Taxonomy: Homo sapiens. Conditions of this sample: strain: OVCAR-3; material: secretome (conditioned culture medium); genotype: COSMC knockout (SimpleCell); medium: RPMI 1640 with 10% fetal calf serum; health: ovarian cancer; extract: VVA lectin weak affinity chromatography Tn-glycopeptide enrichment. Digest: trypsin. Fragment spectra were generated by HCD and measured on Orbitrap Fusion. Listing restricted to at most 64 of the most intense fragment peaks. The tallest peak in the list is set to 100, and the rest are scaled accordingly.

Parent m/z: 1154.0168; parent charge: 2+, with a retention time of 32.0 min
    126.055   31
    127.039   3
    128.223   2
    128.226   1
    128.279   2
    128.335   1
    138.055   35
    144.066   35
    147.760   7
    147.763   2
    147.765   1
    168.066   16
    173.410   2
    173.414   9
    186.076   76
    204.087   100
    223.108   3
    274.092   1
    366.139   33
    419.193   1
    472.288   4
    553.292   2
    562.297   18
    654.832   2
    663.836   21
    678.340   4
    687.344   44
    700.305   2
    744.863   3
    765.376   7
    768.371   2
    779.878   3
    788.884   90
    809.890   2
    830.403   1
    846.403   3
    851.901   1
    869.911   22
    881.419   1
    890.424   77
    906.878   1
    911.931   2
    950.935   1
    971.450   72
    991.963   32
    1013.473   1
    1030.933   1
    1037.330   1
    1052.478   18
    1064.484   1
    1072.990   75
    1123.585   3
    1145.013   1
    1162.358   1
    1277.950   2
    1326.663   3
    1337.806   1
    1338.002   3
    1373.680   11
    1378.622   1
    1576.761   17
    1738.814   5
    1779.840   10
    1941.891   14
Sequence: none found
Neutral mass: 2306.019 Da